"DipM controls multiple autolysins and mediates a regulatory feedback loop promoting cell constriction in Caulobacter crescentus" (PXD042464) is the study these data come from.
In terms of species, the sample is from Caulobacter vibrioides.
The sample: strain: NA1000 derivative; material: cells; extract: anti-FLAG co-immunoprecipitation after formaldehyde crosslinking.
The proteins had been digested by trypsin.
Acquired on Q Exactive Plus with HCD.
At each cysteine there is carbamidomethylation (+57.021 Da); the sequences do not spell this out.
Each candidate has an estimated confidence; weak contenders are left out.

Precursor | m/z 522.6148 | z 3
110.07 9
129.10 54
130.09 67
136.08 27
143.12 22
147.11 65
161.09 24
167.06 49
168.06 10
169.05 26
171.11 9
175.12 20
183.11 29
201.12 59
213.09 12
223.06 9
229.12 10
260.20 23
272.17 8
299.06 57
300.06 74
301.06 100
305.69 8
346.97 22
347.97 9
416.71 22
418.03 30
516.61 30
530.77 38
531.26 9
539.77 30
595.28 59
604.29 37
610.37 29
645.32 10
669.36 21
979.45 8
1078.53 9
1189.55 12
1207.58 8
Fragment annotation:
- imm(H), 110.07
- y1-H2O, 129.10
- y1-NH3, 130.09
- y1, 147.11
- a2, 201.12
- b2, 229.12
- y2, 260.20
- b7-H2O 2+, 416.71
- prec-H2O 3+, 516.61
- b9-H2O 2+, 530.77
- b9-NH3 2+, 531.26
- b9 2+, 539.77
- b10-H2O 2+, 595.28
- b10 2+, 604.29
- b11-NH3 2+, 645.32
- y11 2+, 669.36
- b9, 1078.53
- b10-H2O, 1189.55
- b10, 1207.58
Likeliest peptide: EVNHRVDIDEVIK 90%
Modified residues: none
Calculated monoisotopic mass: 1564.8209 Da
Precursor mass error: +1.1 ppm
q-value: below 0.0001
Species: Caulobacter vibrioides
Order taken from the database: E1-V2, N3-D9